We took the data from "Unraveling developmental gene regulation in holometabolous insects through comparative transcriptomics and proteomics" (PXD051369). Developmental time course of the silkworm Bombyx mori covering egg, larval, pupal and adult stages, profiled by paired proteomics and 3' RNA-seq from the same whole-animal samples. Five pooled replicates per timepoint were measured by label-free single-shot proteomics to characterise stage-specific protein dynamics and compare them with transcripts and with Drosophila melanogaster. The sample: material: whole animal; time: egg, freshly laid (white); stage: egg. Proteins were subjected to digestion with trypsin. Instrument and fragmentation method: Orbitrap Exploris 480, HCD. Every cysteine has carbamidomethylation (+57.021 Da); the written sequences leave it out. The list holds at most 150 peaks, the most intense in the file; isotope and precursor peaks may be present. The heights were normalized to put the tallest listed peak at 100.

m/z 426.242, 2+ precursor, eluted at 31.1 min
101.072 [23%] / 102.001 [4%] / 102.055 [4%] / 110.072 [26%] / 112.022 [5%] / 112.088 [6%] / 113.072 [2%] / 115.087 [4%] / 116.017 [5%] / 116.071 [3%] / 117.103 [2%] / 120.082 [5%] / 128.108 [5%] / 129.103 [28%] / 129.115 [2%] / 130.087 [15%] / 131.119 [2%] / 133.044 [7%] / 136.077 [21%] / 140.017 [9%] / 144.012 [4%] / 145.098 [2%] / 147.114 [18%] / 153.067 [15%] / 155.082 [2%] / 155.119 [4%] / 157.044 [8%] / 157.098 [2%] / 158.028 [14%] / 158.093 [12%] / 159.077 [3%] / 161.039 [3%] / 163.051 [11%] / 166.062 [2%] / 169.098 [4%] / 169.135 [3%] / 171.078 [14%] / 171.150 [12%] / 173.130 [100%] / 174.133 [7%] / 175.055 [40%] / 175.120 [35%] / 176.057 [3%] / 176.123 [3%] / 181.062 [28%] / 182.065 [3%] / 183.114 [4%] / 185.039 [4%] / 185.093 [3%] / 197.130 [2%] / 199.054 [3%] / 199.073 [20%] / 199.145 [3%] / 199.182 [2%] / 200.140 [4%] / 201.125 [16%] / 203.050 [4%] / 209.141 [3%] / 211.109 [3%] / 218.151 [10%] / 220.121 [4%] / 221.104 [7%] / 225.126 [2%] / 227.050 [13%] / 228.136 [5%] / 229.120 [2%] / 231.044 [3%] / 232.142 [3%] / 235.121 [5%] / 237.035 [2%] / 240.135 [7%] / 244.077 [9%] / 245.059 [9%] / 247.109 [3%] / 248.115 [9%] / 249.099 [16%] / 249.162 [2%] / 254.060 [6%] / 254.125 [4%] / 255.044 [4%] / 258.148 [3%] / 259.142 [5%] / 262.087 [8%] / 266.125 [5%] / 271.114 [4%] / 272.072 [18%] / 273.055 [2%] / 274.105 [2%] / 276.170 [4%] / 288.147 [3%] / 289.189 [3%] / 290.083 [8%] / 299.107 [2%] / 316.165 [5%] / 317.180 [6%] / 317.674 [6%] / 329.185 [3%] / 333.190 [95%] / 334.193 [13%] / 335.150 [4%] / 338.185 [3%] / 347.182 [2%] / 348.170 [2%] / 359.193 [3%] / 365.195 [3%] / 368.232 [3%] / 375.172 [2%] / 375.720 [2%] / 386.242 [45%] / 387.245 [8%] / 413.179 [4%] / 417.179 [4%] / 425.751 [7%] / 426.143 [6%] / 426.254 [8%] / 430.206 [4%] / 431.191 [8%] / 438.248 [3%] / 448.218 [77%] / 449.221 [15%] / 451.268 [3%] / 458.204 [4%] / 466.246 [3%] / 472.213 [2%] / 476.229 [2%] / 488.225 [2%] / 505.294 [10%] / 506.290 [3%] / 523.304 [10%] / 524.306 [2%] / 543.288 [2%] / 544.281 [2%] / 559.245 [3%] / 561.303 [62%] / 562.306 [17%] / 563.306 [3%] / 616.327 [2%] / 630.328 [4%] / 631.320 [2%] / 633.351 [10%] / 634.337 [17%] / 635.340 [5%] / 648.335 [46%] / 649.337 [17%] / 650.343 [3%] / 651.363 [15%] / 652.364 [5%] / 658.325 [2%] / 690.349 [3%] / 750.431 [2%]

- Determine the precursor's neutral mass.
  850.469 Da [(m/z − 1.00728) × 2].

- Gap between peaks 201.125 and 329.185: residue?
  The spacing of 128.060 matches glutamine (Q), whose residue mass is 128.059.

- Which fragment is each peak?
  imm(Q) at 101.072, imm(H) at 110.072, y(1)-H2O at 129.103, y(1)-NH3 at 130.087, y(1) at 147.114, a(2) at 173.130, a(2) M+1 at 174.133, b(2)-H2O at 183.114, y(2)-H2O at 200.140, b(2) at 201.125, y(2) at 218.151, internal PAA at 240.135, y(3) at 289.189, b(6)++ at 317.674, b(3) at 329.185, internal VQH at 365.195, y(4)-H2O at 368.232, y(7)++ at 375.720, y(4) at 386.242, y(4) M+1 at 387.245, a(4) at 438.248, b(4) at 466.246, y(5) at 523.304, y(5) M+1 at 524.306, b(6)-H2O at 616.327, b(6) at 634.337, b(6) M+1 at 635.340, y(6) at 651.363, y(6) M+1 at 652.364, y(7) at 750.431

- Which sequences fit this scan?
  TVQHPAAK
P(correct): 99%

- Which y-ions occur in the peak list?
  y1, y2, y3, y4, y5, y6 and y7.

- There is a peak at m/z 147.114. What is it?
  The ion y(1) gives the peak at m/z 147.114; it corresponds to the last residue (K), charge 1+.

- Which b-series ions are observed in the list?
  b2, b3, b4 and b6.

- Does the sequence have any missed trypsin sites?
  Zero missed sites.